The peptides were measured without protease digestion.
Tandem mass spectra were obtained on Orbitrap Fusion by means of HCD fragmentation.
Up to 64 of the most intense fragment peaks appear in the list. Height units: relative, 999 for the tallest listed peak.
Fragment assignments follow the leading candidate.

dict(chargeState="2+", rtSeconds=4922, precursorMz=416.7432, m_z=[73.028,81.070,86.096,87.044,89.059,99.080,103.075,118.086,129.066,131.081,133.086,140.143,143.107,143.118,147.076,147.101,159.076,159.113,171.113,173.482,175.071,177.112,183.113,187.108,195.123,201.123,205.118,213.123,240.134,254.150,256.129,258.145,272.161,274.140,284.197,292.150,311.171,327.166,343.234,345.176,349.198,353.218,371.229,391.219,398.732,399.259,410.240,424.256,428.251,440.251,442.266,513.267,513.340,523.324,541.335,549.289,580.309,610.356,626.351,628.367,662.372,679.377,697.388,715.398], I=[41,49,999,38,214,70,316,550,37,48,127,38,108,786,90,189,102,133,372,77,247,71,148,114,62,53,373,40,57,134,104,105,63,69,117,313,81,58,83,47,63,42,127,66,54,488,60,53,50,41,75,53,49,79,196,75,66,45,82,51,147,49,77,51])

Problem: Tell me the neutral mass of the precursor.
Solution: Multiplying (m/z − 1.00728) by 2 gives a neutral mass of 831.472 Da.

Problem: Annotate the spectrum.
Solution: 118.086 -> y1+; 205.118 -> y2+; 292.150 -> y3+; 391.219 -> y4+; 549.289 -> y6+; 662.372 -> y7+; 171.113 -> b2+; 284.197 -> b3+; 371.229 -> b4+; 442.266 -> b5+; 541.335 -> b6+; 628.367 -> b7+; 715.398 -> b8+; 187.108 -> y2-H2O+; 274.140 -> y3-H2O+; 353.218 -> b4-H2O+; 424.256 -> b5-H2O+; 523.324 -> b6-H2O+; 610.356 -> b7-H2O+; 697.388 -> b8-H2O+; 143.118 -> a2+; 343.234 -> a4+; 513.340 -> a6+; 131.081 -> internal SA-CO; 147.076 -> internal SS-CO; 159.076 -> internal SA; 175.071 -> internal SS; 183.113 -> internal LS-H2O; 201.123 -> internal LS; 240.134 -> internal SAV-H2O; 254.150 -> internal LSA-H2O; 258.145 -> internal SAV; 272.161 -> internal LSA; 345.176 -> internal SAVS; 86.096 -> Imm-L/I

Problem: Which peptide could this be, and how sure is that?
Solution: GLLSAVSSV, probability 90% or SLGLAVSSV, probability 5%
More than one sequence is compatible with the scan.